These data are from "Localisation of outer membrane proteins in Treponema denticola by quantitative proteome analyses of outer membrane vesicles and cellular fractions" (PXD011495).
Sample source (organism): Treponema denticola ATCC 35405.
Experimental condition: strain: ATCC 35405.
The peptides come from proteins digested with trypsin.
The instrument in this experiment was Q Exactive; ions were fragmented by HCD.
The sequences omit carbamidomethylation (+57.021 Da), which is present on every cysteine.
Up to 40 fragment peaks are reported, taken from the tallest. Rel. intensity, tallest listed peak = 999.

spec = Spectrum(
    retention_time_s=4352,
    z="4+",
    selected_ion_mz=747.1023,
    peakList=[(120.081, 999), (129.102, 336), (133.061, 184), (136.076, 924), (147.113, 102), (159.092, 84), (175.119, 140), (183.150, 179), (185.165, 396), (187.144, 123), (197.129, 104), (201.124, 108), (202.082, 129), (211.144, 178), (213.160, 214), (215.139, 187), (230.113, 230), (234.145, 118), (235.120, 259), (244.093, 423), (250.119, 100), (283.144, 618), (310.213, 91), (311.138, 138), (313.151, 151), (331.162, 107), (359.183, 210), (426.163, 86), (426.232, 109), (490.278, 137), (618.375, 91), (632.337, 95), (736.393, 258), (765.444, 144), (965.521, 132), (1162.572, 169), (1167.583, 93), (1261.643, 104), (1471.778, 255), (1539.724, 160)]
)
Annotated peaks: 120.081 -> imm. F, 136.076 -> imm. Y, 283.144 -> a2, 244.093 -> int(DQ), 235.120 -> int(PH), 359.183 -> y2-H2O, 1539.724 -> y12, 765.444 -> y5, 175.119 -> y1, 311.138 -> b2, 490.278 -> y3, 965.521 -> y7, 202.082 -> int(SN), 201.124 -> int(LS), 1167.583 -> y9, 618.375 -> y4, 426.163 -> b3, 159.092 -> imm. W
Matches:
1. FYDQLSNSASPHVAWDSDAEFKLW[Oxidation]R, toss-up
Observed mass: 2984.380 Da